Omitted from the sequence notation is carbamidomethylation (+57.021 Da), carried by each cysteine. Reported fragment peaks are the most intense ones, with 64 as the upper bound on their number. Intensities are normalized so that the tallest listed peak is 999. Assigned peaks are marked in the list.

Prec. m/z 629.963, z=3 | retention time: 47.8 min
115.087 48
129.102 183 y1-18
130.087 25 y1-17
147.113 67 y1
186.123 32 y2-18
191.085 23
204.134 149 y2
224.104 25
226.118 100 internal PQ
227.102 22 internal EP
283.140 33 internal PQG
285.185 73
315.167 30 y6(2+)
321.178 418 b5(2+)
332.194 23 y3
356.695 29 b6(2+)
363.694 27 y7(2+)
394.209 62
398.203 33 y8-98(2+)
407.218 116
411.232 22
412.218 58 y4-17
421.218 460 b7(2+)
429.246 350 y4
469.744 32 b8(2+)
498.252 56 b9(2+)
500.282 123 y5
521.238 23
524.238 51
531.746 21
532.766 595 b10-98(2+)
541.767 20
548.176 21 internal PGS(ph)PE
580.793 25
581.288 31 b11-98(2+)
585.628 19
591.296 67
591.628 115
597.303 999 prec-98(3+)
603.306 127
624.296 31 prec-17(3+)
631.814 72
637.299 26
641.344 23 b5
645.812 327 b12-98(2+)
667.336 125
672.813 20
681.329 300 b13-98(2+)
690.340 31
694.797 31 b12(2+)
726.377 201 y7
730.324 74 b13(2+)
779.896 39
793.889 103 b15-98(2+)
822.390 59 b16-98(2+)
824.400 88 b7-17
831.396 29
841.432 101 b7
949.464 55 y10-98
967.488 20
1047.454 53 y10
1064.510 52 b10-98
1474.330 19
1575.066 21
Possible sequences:
#1 RRVNDAEPGS(ph)PEAPQGK (prob. 99%)
Molecular formula: C74H123N26O30P
Calculated mass: 1886.8636 Da
Intensity explained: 81%
Bonds covered: 12 of 16
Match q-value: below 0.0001
Protein: ATP-dependent RNA helicase DDX51 (DDX51, Q8N8A6)
Location: 74-90
Observed mass: 1886.867 Da
Order not fixed by the main ion series: R1-D5

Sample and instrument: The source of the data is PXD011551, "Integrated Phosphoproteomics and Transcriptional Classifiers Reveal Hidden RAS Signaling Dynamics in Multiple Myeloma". The sample analysed here came from Homo sapiens. The sample: health: multiple myeloma; strain: MM.1S; extract: phosphopeptide enrichment (Fe3+-IMAC). Digestion: trypsin. The mass spectrometer used was Q Exactive Plus, with HCD as the fragmentation method.